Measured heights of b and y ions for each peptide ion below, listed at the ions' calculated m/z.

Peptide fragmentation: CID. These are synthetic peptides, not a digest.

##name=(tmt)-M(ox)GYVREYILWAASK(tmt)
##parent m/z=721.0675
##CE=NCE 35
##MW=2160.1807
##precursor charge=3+
376.276:470 "y(1)"
377.206:110 "b(1)"
396.234:30 "y(5) 2+"
426.734:20 "b(5) 2+"
434.227:20 "b(2)"
452.776:10 "y(6) 2+"
463.308:520 "y(2)"
491.255:80 "b(6) 2+"
509.318:10 "y(7) 2+"
534.345:1000 "y(3)"
572.787:70 "b(7) 2+"
590.850:50 "y(8) 2+"
597.290:180 "b(3)"
605.382:900 "y(4)"
629.329:290 "b(8) 2+"
655.371:70 "y(9) 2+"
685.871:560 "b(9) 2+"
696.359:80 "b(4)"
733.422:150 "y(10) 2+"
778.910:710 "b(10) 2+"
782.956:770 "y(11) 2+"
791.461:620 "y(5)"
814.429:870 "b(11) 2+"
849.947:470 "b(12) 2+"
852.460:30 "b(5)"
864.488:80 "y(12) 2+"
893.463:690 "b(13) 2+"
904.545:240 "y(6)"
981.503:20 "b(6)"
1017.629:70 "y(7)"
1144.566:20 "b(7)"
1180.693:60 "y(8)"
1257.650:40 "b(8)"
1309.735:40 "y(9)"
1370.734:60 "b(9)"

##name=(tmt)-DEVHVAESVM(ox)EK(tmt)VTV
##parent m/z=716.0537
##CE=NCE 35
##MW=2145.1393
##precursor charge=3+
345.197:353 "b(1)"
355.687:529 "b(4) 2+"
405.221:412 "b(5) 2+"
440.740:471 "b(6) 2+"
474.240:235 "b(2)"
476.273:59 "y(6) 2+"
505.261:706 "b(7) 2+"
548.777:647 "b(8) 2+"
569.323:59 "y(8) 2+"
573.308:353 "b(3)"
598.311:235 "b(9) 2+"
633.844:1000 "y(9) 2+"
669.363:118 "y(10) 2+"
671.829:588 "b(10) 2+"
675.460:353 "y(4)"
736.350:647 "b(11) 2+"
787.427:118 "y(12) 2+"
804.503:353 "y(5)"
809.435:176 "b(5)"
836.961:59 "y(13) 2+"
880.473:118 "b(6)"
901.482:176 "y(14) 2+"
914.979:118 "b(12) 2+"
951.538:647 "y(6)"
964.514:235 "b(13) 2+"
1009.515:118 "b(7)"
1050.607:118 "y(7)"
1137.639:176 "y(8)"
1266.681:118 "y(9)"
1337.718:59 "y(10)"

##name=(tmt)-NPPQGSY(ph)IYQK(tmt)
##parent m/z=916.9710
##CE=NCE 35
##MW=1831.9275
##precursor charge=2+
344.213:510 "b(1)"
376.276:100 "y(1)"
441.266:30 "b(2)"
504.334:50 "y(2)"
648.315:20 "y(8) 2+"
666.377:120 "b(4)"
667.398:100 "y(3)"
696.842:130 "y(9) 2+"
723.399:30 "b(5)"
745.368:1000 "y(10) 2+"
780.482:40 "y(4)"
810.431:20 "b(6)"
1023.511:30 "y(5)"
1053.460:20 "b(7)"
1110.543:40 "y(6)"
1166.544:50 "b(8)"
1167.565:170 "y(7)"
1295.623:10 "y(8)"
1329.608:60 "b(9)"
1392.676:170 "y(9)"
1457.666:70 "b(10)"
1489.729:610 "y(10)"

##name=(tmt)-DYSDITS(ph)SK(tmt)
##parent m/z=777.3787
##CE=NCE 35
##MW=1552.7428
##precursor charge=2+
345.197:180 "b(1)"
376.276:220 "y(1)"
422.723:10 "y(5) 2+"
463.308:510 "y(2)"
480.236:30 "y(6) 2+"
508.260:100 "b(2)"
523.752:10 "y(7) 2+"
595.292:100 "b(3)"
605.284:20 "y(8) 2+"
630.306:70 "y(3)"
710.319:1000 "b(4)"
731.354:160 "y(4)"
823.404:240 "b(5)"
844.438:230 "y(5)"
924.451:110 "b(6)"
959.465:50 "y(6)"
1046.497:60 "y(7)"
1178.482:20 "b(8)"
1209.560:120 "y(8)"

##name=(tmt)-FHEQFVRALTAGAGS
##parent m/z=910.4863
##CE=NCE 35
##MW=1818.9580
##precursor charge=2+
377.239:259 "b(1)"
463.215:74 "y(6)"
514.298:185 "b(2)"
576.299:74 "y(7)"
587.322:704 "b(7) 2+"
622.841:111 "b(8) 2+"
643.340:296 "b(3)"
647.336:37 "y(8)"
679.383:222 "b(9) 2+"
722.371:148 "y(14) 2+"
729.906:222 "b(10) 2+"
765.425:333 "b(11) 2+"
771.399:222 "b(4)"
793.936:704 "b(12) 2+"
803.437:222 "y(9)"
829.454:889 "b(13) 2+"
857.965:1000 "b(14) 2+"
902.505:37 "y(10)"
918.467:111 "b(5)"
1017.536:185 "b(6)"
1049.574:185 "y(11)"
1173.637:74 "b(7)"
1177.632:296 "y(12)"
1244.674:37 "b(8)"
1306.675:259 "y(13)"
1357.758:111 "b(9)"
1443.734:333 "y(14)"

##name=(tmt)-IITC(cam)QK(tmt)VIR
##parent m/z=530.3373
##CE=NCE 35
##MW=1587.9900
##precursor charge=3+
175.119:80 "y(1)"
288.203:50 "y(2)"
343.254:70 "b(1)"
372.768:10 "y(4) 2+"
387.271:20 "y(3)"
436.798:70 "y(5) 2+"
456.338:80 "b(2)"
516.813:80 "y(6) 2+"
557.386:60 "b(3)"
567.337:50 "y(7) 2+"
601.870:390 "b(6) 2+"
623.879:260 "y(8) 2+"
651.404:360 "b(7) 2+"
707.946:310 "b(8) 2+"
717.417:1000 "b(4)"
845.475:10 "b(5)"

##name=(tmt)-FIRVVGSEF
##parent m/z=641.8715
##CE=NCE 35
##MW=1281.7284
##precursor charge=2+
373.250:70 "b(4) 2+"
377.239:110 "b(1)"
382.161:10 "y(3)"
422.784:80 "b(5) 2+"
439.182:10 "y(4)"
451.295:60 "b(6) 2+"
490.323:70 "b(2)"
494.811:150 "b(7) 2+"
538.251:20 "y(5)"
559.332:1000 "b(8) 2+"
646.424:30 "b(3)"
745.492:30 "b(4)"
793.420:60 "y(7)"
844.561:60 "b(5)"
901.582:40 "b(6)"
906.504:170 "y(8)"
988.614:40 "b(7)"
1117.657:60 "b(8)"

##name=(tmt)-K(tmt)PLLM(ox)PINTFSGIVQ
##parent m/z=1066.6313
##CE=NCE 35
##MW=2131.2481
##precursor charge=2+
587.428:260 "b(1)"
634.414:50 "b(7) 2+"
650.351:10 "y(6)"
691.436:80 "b(8) 2+"
741.960:50 "b(9) 2+"
751.398:10 "y(7)"
797.565:40 "b(3)"
815.494:70 "b(10) 2+"
859.010:90 "b(11) 2+"
865.441:10 "y(8)"
887.521:440 "b(12) 2+"
910.649:150 "b(4)"
944.063:760 "b(13) 2+"
993.597:1000 "b(14) 2+"
1075.578:30 "y(10)"
1222.614:10 "y(11)"
1267.821:90 "b(7)"
1381.864:40 "b(8)"
1482.912:40 "b(9)"
1545.834:60 "y(14)"
1629.980:30 "b(10)"
1717.012:10 "b(11)"
1887.118:10 "b(13)"

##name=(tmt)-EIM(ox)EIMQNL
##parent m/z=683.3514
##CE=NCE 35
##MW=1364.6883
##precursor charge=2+
246.145:59 "y(2)"
374.203:147 "y(3)"
472.297:59 "b(2)"
505.244:294 "y(4)"
618.328:1000 "y(5)"
619.332:441 "b(3)"
748.375:88 "b(4)"
861.459:882 "b(5)"
992.499:500 "b(6)"
1120.558:294 "b(7)"

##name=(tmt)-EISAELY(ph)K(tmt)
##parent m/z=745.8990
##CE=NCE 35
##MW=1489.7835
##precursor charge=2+
359.213:790 "b(1)"
376.276:360 "y(1)"
472.297:670 "b(2)"
559.329:480 "b(3)"
566.796:40 "y(7) 2+"
619.305:410 "y(2)"
630.366:520 "b(4)"
732.389:650 "y(3)"
759.409:670 "b(5)"
861.432:10 "y(4)"
872.493:280 "b(6)"
932.469:500 "y(5)"
1019.501:1000 "y(6)"
1115.522:280 "b(7)"
1132.585:570 "y(7)"

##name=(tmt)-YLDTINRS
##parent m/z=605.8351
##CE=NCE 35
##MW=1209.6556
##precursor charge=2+
245.143:20 "y(4) 2+"
376.194:10 "y(3)"
393.234:110 "b(1)"
489.278:20 "y(4)"
506.318:100 "b(2)"
553.314:340 "b(7) 2+"
590.326:1000 "y(5)"
621.345:990 "b(3)"
705.353:80 "y(6)"
722.392:140 "b(4)"
818.437:130 "y(7)"
835.476:130 "b(5)"
949.519:60 "b(6)"

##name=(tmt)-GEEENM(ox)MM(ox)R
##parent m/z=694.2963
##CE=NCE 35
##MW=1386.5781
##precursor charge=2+
287.192:100 "b(1)"
322.154:40 "y(2)"
416.234:540 "b(2)"
453.195:40 "y(3)"
545.277:720 "b(3)"
551.204:60 "y(8) 2+"
600.230:180 "y(4)"
674.319:1000 "b(4)"
714.273:360 "y(5)"
788.362:300 "b(5)"
843.316:340 "y(6)"
935.398:300 "b(6)"
972.358:220 "y(7)"
1066.438:320 "b(7)"
1101.401:80 "y(8)"
1213.474:200 "b(8)"

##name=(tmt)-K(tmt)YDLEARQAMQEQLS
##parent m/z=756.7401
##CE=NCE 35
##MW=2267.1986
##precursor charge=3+
433.263:429 "b(3) 2+"
554.326:171 "b(5) 2+"
587.428:29 "b(1)"
604.294:57 "y(5)"
667.895:114 "b(7) 2+"
731.925:57 "b(8) 2+"
735.334:114 "y(6)"
767.443:86 "b(9) 2+"
832.963:229 "b(10) 2+"
865.518:29 "b(3)"
896.993:257 "b(11) 2+"
961.514:543 "b(12) 2+"
1025.543:1000 "b(13) 2+"
1161.568:29 "y(10)"
1403.695:57 "y(12)"